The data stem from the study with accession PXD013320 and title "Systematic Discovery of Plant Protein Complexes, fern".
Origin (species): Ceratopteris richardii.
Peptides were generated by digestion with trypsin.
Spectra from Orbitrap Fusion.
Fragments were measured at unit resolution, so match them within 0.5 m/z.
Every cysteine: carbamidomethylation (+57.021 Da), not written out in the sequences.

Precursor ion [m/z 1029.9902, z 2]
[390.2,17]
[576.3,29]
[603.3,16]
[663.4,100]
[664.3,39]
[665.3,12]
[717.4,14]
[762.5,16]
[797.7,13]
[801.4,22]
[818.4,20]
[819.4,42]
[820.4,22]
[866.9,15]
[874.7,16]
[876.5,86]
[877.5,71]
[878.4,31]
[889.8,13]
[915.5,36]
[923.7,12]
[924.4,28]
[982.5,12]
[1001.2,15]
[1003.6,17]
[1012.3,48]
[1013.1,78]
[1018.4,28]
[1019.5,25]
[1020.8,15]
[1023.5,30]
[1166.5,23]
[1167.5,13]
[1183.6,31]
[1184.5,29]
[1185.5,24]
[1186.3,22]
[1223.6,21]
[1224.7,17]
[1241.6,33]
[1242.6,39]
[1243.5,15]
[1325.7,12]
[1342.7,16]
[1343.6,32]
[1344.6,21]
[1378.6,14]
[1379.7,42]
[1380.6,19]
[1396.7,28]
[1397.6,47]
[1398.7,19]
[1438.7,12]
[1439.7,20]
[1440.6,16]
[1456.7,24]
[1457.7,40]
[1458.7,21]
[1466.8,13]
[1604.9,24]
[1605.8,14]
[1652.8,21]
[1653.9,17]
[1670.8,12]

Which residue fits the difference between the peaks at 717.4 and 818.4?
The step is 101.0; threonine (T) has residue mass 101.0 and matches it.

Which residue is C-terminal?
The residue is lysine (K).

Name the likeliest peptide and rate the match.
* VIDQFNTW[Dioxidation]FGGVSSVQDK (0.90)

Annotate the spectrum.
y3 (390.2), y5 (576.3), b5 (603.3), y6 (663.4), y6+i (664.3), b6 (717.4), y7 (762.5), b7-NH3 (801.4), b7 (818.4), y8 (819.4), y8+i (820.4), y9 (876.5), y16(2+) (924.4), y10 (1023.5), b9-NH3 (1166.5), b9-NH3+i (1167.5), b9 (1183.6), b10-NH3 or y11-H2O (1223.6), y11 (1241.6), y12 (1342.7), b12-H2O (1378.6), b12-NH3 (1379.7), b12-NH3+i (1380.6), b12 (1396.7), y13-H2O (1438.7), y13-NH3 (1439.7), y13-NH3+i (1440.6), y13 (1456.7), b15-NH3 (1652.8), b15-NH3+i (1653.9)

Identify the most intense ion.
m/z 663.4 corresponds to y6, i.e. the last 6 residues (SSVQDK), charge 1+.

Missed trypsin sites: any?
No missed sites.